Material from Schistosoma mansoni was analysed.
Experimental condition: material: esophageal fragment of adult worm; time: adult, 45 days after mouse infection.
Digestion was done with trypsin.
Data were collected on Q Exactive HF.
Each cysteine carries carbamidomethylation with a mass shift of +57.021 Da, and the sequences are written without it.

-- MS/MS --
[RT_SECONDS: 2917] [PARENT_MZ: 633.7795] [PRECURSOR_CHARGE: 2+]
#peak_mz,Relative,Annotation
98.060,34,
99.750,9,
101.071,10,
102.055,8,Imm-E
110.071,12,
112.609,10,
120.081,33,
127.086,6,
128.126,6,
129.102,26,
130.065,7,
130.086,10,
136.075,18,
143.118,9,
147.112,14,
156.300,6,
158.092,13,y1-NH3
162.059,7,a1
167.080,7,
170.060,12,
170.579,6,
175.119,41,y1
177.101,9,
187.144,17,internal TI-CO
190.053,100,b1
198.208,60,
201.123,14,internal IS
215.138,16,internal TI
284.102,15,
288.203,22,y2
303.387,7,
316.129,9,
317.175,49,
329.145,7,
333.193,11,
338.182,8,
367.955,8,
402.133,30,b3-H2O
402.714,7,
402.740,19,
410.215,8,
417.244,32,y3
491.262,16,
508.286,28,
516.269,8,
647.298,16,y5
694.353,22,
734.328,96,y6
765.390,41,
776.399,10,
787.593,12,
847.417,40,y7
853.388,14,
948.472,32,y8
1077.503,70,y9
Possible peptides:
  (ac)-M(ox)ETISDDELR (99%)
Modified residues: acetylation on the N-terminus and oxidation on M1; Calculated mass: 1265.5445 Da; Share of listed intensity explained: 48%; Backbone bonds with an ion: 8 of 9; Observed mass: 1265.544 Da; Order not shown by the fragments: none